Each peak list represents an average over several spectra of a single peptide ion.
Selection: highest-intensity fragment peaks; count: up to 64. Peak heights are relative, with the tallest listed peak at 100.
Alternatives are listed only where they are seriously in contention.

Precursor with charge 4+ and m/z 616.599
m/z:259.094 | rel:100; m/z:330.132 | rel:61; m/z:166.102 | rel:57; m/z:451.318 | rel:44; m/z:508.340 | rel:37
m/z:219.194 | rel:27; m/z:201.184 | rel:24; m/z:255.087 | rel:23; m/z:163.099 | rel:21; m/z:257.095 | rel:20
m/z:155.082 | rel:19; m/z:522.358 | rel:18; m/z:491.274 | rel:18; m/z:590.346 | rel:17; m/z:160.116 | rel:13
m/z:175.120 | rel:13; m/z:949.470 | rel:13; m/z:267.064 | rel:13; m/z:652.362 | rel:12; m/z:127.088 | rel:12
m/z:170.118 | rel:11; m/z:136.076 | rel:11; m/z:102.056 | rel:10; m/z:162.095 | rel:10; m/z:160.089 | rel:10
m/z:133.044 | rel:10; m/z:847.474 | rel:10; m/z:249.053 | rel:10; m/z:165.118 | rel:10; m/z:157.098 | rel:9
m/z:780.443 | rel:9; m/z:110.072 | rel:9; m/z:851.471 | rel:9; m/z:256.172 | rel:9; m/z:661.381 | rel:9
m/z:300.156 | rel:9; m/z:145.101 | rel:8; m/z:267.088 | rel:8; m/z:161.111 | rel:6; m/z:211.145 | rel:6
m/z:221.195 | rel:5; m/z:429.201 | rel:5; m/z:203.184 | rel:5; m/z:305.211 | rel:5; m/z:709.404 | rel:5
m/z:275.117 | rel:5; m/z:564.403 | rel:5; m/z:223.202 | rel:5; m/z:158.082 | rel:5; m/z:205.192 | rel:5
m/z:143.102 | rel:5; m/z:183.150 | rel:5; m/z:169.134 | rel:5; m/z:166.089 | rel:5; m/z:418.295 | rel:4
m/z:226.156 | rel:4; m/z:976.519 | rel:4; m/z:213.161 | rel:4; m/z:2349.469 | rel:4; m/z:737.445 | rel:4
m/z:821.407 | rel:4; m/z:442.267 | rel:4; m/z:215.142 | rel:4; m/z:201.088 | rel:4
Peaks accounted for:
451.318: y(1) +K[+304.2054]
508.340: y(2) +G
491.274: b(2) +[+304.2054]-AD
590.346: b(3) +V
661.381: b(4) +A
821.407: b(5) +C[+57.0215]
949.470: b(7) +AG
102.056: imm(E)
133.044: imm(C(cam))
305.211: cleaved tag
Candidate: [+304.2054]-ADVAC[+57.0215]AGPLLAAELDALGK[+304.2054]
Estimated probability: 0.90
PTMs: an iTRAQ 8-plex tag on the N-terminus, carbamidomethylation on C5 and an iTRAQ 8-plex tag on K19
Bond coverage: 7 of 18
Protein's organism: Escherichia coli

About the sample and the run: The sample analysed here came from Escherichia coli. The method of fragmentation was HCD.